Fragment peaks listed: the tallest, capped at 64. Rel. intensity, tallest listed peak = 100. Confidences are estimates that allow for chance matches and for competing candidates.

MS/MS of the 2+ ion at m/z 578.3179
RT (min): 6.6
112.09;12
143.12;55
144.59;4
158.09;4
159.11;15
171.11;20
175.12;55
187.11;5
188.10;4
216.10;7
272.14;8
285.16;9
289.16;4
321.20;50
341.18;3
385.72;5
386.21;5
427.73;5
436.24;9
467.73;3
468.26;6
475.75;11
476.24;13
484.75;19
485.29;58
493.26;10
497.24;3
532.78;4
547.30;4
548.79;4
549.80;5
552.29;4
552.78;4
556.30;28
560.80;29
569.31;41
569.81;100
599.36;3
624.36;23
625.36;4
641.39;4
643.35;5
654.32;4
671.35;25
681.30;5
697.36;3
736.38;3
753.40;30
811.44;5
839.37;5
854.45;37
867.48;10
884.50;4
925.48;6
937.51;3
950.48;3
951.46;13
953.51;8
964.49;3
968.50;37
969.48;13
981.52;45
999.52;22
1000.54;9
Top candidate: GLNTERPVNR, probability 99%
Formula: C47H82N18O16; Monoisotopic mass: 1154.6156 Da; Explained intensity: 75%; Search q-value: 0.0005; Source protein: Methylenetetrahydrofolate reductase (DEACI_0514, A0A8S0X389); Protein's organism: Acididesulfobacillus acetoxydans; Order not shown by the fragments: P7-V8
Peak annotations: 175.12 (y_1), 289.16 (y_2), 485.29 (y_4), 641.39 (y_5), 321.20 (y_5^2), 385.72 (y_6^2), 436.24 (y_7^2), 493.26 (y_8^2), 549.80 (y_9^2), 171.11 (b_2), 285.16 (b_3), 386.21 (b_4), 671.35 (b_6), 867.48 (b_8), 981.52 (b_9), 158.09 (y_1-NH3), 272.14 (y_2-NH3), 468.26 (y_4-NH3), 624.36 (y_5-NH3), 753.40 (y_6-NH3), 854.45 (y_7-NH3), 427.73 (y_7-NH3^2), 968.50 (y_8-NH3), 484.75 (y_8-NH3^2), 497.24 (b_5-H2O), 654.32 (b_6-NH3), 964.49 (b_9-NH3), 143.12 (a_2), 643.35 (a_6), 569.31 (parent-H2O^2), 569.81 (parent-NH3^2), 188.10 (internal NT-CO), 216.10 (internal NT), 112.09 (imm R-NH3)

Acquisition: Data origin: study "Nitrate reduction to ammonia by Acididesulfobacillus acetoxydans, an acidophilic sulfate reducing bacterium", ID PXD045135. The sample originates from Acididesulfobacillus acetoxydans. Sample conditions: strain: DSM 29876; material: cells; medium: anoxic basal medium with glycerol and yeast extract; time: mid-exponential phase; treatment: nitrate as electron acceptor (20 mM nitrate). Proteins were subjected to digestion with trypsin. The instrument in this experiment was Orbitrap Exploris 480; ions were fragmented by HCD.